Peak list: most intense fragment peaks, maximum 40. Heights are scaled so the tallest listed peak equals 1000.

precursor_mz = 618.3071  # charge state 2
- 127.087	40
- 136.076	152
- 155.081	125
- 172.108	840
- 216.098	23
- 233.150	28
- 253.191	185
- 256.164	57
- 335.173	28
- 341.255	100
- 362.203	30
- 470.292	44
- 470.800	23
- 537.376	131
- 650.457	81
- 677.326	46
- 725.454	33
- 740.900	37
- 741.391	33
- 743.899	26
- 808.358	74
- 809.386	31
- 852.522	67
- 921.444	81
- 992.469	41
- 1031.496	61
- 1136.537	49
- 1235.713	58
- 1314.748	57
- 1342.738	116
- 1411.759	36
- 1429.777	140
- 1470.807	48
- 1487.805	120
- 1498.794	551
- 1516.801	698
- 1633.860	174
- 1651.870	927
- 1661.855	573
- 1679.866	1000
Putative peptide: VSQLMEWTNK
Probability correct: 90%
Chemical formula: C54H86N14O17S; Monoisotopic mass: 1234.6016 Da; Error: -1.6 ppm; Share of listed intensity explained: 5%; Cleavages seen: 5 of 9; Protein match: Dolichyl-diphosphooligosaccharide--protein glycosyltransferase subunit MAGT1 (MAGT1, Q9H0U3); Neutral mass: 1234.600 Da; Order not shown by the fragments: S2-Q3, E6-W7, T8-K10
Fragment ions: 362.203 is y3 | 677.326 is y5 | 808.358 is y6 | 921.444 is y7 | 1136.537 is y9 | 1031.496 is y8-H2O

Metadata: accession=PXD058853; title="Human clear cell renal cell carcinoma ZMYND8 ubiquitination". Organism(s): Homo sapiens. Conditions of this sample: strain: HEK293T; material: cell lysate immunoprecipitate; genotype: overexpression of tagged ZMYND8, ubiquitin and SPOP. Proteins were cut into peptides with trypsin. MS used: LTQ Orbitrap Elite. Fragment m/z values are singly charged equivalents where a charge could be assigned, and as recorded otherwise.